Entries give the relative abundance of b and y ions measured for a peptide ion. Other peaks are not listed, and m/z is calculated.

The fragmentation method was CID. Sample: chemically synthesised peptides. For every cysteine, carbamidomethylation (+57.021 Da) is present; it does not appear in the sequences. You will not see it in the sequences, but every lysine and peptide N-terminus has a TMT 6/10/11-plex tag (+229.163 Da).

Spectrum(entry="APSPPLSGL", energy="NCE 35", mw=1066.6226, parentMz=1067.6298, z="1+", mz=[301.207, 485.292, 486.292, 582.345, 583.345, 670.377, 767.430, 792.482, 879.514, 936.535], rel_int=[1.0, 13.0, 5.0, 1.0, 100.0, 2.0, 35.0, 15.0, 22.0, 9.0], annotation=["b1", "b3", "y5", "b4", "y6", "y7", "y8", "b6", "b7", "b8"])

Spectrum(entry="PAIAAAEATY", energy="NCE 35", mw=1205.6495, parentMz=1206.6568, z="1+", mz=[354.166, 398.260, 483.209, 511.344, 554.246, 582.381, 625.283, 653.418, 696.320, 724.456, 853.498, 924.535, 1025.583], rel_int=[2.0, 7.0, 18.0, 30.0, 23.0, 71.0, 25.0, 74.0, 6.0, 60.0, 100.0, 86.0, 56.0], annotation=["y3", "b2", "y4", "b3", "y5", "b4", "y6", "b5", "y7", "b6", "b7", "b8", "b9"])

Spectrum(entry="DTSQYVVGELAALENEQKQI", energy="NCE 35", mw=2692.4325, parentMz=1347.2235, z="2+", mz=[446.245, 533.277, 617.418, 661.335, 743.427, 745.477, 807.949, 824.399, 874.520, 923.467, 988.562, 1022.536, 1079.557, 1081.089, 1117.605, 1208.600, 1217.647, 1230.689, 1281.676, 1301.726, 1321.684, 1372.763, 1392.721, 1463.758, 1485.847, 1576.842, 1614.890, 1671.911, 1705.885, 1770.980, 1819.927, 1870.048, 1948.970], rel_int=[4.0, 8.0, 13.0, 38.0, 1.0, 15.0, 2.0, 78.0, 9.0, 100.0, 37.0, 90.0, 21.0, 6.0, 40.0, 66.0, 19.0, 51.0, 24.0, 58.0, 32.0, 48.0, 47.0, 38.0, 40.0, 20.0, 12.0, 88.0, 16.0, 48.0, 4.0, 18.0, 7.0], annotation=["b2", "b3", "y3", "b4", "y11 2+", "y4", "y12 2+", "b5", "y5", "b6", "y6", "b7", "b8", "y17 2+", "y7", "b9", "b18 2+", "y8", "b19 2+", "y9", "b10", "y10", "b11", "b12", "y11", "b13", "y12", "y13", "b14", "y14", "b15", "y15", "b16"])

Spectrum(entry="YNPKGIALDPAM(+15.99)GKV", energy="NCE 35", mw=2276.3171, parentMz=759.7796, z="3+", mz=[424.249, 481.297, 507.276, 509.808, 532.366, 566.350, 601.869, 658.411, 679.401, 715.924, 799.969, 847.491, 886.031, 943.053, 962.518, 1430.841], rel_int=[1.0, 1.0, 1.0, 2.0, 2.0, 6.0, 6.0, 6.0, 1.0, 100.0, 2.0, 20.0, 2.0, 1.0, 2.0, 1.0], annotation=["y6 2+", "b4 2+", "b2", "b5 2+", "y3", "b6 2+", "b7 2+", "b8 2+", "y4", "b9 2+", "b11 2+", "y6", "y13 2+", "y14 2+", "y7", "b9"])

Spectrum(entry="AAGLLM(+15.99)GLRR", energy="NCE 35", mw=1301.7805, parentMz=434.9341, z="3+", mz=[175.119, 542.350, 564.842, 655.434], rel_int=[20.0, 100.0, 60.0, 40.0], annotation=["y1", "b4", "b9 2+", "b5"])